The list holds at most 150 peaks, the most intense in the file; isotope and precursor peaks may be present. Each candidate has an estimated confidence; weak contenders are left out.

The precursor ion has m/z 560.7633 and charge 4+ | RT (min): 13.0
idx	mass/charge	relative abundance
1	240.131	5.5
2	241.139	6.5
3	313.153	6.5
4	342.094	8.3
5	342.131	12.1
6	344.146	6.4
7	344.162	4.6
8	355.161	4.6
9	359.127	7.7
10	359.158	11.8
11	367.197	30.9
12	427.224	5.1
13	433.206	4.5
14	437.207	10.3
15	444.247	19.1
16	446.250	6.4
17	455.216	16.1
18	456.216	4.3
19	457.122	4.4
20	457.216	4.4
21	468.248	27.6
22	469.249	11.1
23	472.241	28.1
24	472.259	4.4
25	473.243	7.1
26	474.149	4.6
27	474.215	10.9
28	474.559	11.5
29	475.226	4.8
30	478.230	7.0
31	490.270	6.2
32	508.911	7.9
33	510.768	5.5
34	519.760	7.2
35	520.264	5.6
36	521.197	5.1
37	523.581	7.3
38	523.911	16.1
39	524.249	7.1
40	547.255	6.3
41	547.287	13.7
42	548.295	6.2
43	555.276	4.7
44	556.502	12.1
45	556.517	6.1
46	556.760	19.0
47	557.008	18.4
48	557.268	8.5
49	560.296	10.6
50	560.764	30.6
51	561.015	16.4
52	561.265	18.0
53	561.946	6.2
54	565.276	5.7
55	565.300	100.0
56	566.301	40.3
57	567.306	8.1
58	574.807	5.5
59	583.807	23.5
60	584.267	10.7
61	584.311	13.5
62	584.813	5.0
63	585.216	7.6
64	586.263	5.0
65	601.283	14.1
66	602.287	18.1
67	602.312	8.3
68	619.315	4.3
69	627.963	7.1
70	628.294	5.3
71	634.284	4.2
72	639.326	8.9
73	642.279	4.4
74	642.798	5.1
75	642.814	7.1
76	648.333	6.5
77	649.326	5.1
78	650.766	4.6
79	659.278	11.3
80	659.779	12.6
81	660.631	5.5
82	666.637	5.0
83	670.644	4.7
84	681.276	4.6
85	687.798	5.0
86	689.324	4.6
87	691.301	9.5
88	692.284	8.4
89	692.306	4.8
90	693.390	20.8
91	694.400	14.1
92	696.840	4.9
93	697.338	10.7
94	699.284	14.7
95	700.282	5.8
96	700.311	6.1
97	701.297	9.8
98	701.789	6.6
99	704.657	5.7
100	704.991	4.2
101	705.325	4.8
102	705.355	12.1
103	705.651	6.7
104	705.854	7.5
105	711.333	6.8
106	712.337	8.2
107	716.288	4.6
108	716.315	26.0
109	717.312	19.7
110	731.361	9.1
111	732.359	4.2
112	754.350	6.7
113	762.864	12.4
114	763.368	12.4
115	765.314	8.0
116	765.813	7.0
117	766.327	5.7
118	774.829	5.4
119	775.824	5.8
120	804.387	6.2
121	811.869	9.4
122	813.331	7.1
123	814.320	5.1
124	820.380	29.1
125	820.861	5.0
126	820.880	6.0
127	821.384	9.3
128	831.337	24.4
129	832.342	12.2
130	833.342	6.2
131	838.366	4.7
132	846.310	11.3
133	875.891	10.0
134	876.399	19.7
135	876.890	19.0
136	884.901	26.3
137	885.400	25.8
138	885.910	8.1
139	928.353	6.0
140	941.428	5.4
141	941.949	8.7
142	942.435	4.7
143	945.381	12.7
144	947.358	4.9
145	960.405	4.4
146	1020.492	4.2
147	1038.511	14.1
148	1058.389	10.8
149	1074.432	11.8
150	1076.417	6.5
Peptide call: KDDIEDDNEKDTEKPTYGK
Conf.: confident, 99%
Calculated monoisotopic mass: 2239.0128 Da
Matched intensity: 63%
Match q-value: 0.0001
Protein match: Calcium-transporting ATPase (B3G3X4)
Residues: 1349-1367
Measured neutral mass: 2239.024 Da
Order not fixed by the main ion series: K1-D3, T12-E13, Y17-K19
Fragment annotation: {"565.30": "y5", "566.30": "y5+i", "367.20": "y3", "560.76": "precursor(4+)", "820.38": "y14(2+)", "472.24": "b4", "468.25": "y4", "884.90": "y15(2+)", "716.32": "b6", "885.40": "y15(2+)+i", "831.34": "b7", "583.81": "y10(2+)", "693.39": "y6", "717.31": "b6+i", "876.40": "y15-H2O(2+)+i", "444.25": "a4", "561.27": "precursor(4+)+2i", "561.02": "precursor(4+)+i", "455.22": "b4-NH3", "699.28": "b6-NH3", "601.28": "b5", "1038.51": "y9", "547.29": "y5-H2O", "584.31": "y10(2+)+i", "945.38": "b8", "659.78": "b11(2+)+i", "762.86": "y13(2+)", "763.37": "y13(2+)+i", "832.34": "b7+i", "342.13": "b3-NH3", "556.50": "precursor-NH3(4+)", "705.36": "y12(2+)", "359.16": "b3", "1074.43": "b9", "659.28": "b11(2+)", "469.25": "y4+i", "875.89": "y15-H2O(2+)", "811.87": "y14-NH3(2+)", "821.38": "y14(2+)+2i", "639.33": "y11-H2O(2+)", "567.31": "y5+2i", "765.31": "b13-H2O(2+)", "508.91": "y13(3+)", "705.85": "y12(2+)+i", "519.76": "y9(2+)", "627.96": "y16(3+)", "473.24": "b4+i", "813.33": "b7-H2O", "765.81": "b13-H2O(2+)+i", "754.35": "y13-NH3(2+)", "648.33": "y11(2+)", "344.15": "int DDI", "547.26": "y14(3+)", "490.27": "int KPTY", "833.34": "b7+2i", "548.30": "y5-H2O+i", "820.88": "y14(2+)+i", "928.35": "b8-NH3", "700.28": "b6-NH3+i", "520.26": "y9(2+)+i", "574.81": "y10-H2O(2+)", "628.29": "y16(3+)+i", "814.32": "b7-NH3", "584.81": "y10(2+)+2i", "696.84": "y12-NH3(2+)", "838.37": "b14(2+)", "474.15": "int EDDN", "650.77": "b11-NH3(2+)", "456.22": "b4-NH3+i", "1020.49": "y9-H2O"}

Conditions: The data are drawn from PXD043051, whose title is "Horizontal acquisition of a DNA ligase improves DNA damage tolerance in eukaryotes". Species of origin: Adineta vaga. Experimental condition: material: whole animal soluble protein extract. Proteins were cut into peptides with trypsin. Mass spectrometer used: timsTOF Pro.